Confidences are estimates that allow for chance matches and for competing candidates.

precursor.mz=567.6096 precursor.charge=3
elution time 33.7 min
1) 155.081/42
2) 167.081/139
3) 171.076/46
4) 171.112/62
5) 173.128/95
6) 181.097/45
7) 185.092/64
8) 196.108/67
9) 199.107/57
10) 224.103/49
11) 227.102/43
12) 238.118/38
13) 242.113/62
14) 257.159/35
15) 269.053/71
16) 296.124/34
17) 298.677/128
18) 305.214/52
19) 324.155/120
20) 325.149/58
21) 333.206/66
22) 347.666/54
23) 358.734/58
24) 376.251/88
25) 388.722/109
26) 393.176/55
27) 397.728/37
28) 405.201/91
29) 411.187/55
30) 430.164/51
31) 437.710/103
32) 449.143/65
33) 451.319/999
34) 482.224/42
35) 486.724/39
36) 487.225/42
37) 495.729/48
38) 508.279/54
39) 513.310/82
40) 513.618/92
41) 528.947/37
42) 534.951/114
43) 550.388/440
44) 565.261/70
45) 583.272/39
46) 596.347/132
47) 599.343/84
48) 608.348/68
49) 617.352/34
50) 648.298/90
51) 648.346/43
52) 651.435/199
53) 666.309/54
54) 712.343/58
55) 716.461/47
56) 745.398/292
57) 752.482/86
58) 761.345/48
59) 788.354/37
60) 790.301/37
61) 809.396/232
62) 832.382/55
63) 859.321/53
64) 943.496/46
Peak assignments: y7-CH4SO+ at 745.398; y7+ at 809.396; b3-H3PO4+ at 596.347; b3-H3PO4++ at 298.677; precursor-H3PO4+++ at 534.951; b5-H2O++ at 437.710; y7++ at 405.201; b1+ at 376.251; b2+ at 513.310; y6+ at 712.343; b3++ at 347.666; whole tag at 305.214; y9-CH4SO+ at 943.496; y6-CH4SO+ at 648.346; b5-H3PO4++ at 397.728; b2++ at 257.159
Top candidate: [TMTpro]-AHT[Phospho]PTPGIYM[Oxidation]GR 50%

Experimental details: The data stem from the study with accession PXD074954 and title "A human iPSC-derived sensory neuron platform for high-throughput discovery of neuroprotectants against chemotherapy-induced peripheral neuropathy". organism=Homo sapiens. Recorded for this sample: run type: fraction series; extract: Fe-NTA phosphopeptide enrichment; fraction: 7. The digesting enzyme was trypsin. Acquisition: HCD on Orbitrap Ascend.